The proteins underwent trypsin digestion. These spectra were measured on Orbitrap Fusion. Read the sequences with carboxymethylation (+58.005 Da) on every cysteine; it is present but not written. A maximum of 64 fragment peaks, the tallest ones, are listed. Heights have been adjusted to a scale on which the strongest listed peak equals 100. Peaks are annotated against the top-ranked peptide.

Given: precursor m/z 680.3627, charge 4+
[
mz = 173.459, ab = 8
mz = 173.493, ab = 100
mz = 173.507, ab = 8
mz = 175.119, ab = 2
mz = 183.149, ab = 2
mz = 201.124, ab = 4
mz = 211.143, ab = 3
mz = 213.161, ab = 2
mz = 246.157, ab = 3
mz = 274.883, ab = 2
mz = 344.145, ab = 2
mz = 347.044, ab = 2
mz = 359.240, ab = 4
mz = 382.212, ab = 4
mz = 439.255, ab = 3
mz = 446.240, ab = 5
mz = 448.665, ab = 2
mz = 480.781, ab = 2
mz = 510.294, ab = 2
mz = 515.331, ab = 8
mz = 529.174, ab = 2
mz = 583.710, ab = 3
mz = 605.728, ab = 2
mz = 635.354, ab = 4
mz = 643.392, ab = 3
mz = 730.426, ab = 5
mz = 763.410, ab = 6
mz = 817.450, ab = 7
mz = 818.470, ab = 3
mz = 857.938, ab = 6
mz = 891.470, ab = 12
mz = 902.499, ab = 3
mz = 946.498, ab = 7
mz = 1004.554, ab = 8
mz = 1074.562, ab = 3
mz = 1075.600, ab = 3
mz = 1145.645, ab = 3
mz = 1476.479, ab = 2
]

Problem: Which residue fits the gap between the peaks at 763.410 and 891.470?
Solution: The gap equals 128.060 and corresponds to glutamine (Q), which has a residue mass of 128.059.

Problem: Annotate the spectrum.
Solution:
m/z 175.119: y1 +R
m/z 246.157: y2 +A
m/z 359.240: y3 +L
m/z 515.331: y5 +GV
m/z 643.392: y6 +Q
m/z 730.426: y7 +S
m/z 817.450: y8 +S
m/z 946.498: y9 +E
m/z 1074.562: y10 +Q
m/z 857.938: y16^2
m/z 635.354: b6
m/z 763.410: b7 +Q
m/z 382.212: b7^2
m/z 891.470: b8 +Q
m/z 446.240: b8^2
m/z 1004.554: b9 +L
m/z 439.255: internal PLLD
m/z 510.294: internal PLLDA

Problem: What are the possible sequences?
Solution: DAVHVLQQLPLLDAMQESSQGVLAR
Confidence: almost certain

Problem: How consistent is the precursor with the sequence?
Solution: The computed m/z is 680.3615; the error is therefore +1.7 ppm.